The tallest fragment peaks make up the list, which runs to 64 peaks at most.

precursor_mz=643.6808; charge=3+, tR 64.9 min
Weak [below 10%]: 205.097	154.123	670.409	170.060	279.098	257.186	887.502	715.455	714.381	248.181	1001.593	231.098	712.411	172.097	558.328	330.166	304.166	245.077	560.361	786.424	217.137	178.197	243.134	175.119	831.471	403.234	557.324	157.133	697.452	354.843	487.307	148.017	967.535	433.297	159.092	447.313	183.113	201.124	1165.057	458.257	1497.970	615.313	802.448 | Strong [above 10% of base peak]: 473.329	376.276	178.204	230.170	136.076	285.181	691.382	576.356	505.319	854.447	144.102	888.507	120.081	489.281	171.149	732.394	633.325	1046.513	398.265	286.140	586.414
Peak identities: 376.276: y1 | 505.319: y2 | 576.356: y3 | 691.382: y4 | 854.447: y5 | 967.535: y6 | 205.097: b2 | 304.166: b3 | 403.234: b4 | 633.325: b6 | 732.394: b7 | 487.307: y2-H2O | 615.313: b6-H2O | 714.381: b7-H2O | 330.166: int. VTE | 120.081: Imm-F | 136.076: Imm-Y | 230.170: whole tag
Call: FGVVTEVVMIYDAEK(tmt)
Conf.: very high
Other contenders: none found
Theoretical neutral mass: 1928.0168 Da; Precursor mass error: +2.0 ppm; Bonds covered: 11 of 14; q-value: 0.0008; From protein: DAZ-associated protein 1 (Dazap1, Q9JII5); Measured neutral mass: 1928.021 Da; Order not fixed by the main ion series: F1-G2, T5-E6, V8-M9

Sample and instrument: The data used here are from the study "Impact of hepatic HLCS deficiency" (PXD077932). The specimen is from Mus musculus. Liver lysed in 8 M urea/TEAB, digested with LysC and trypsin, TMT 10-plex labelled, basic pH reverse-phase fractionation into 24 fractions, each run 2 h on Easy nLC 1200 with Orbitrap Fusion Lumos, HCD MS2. Recorded for this sample: run type: fraction series; material: liver; genotype: Hlcs floxed; time: 24 h fasted; tmt mix: eGFP-injected control and iCre-injected Hlcs liver knockout; fraction: 1. Proteins were proteolysed with trypsin. MS/MS on Orbitrap Fusion Lumos, fragmentation by HCD.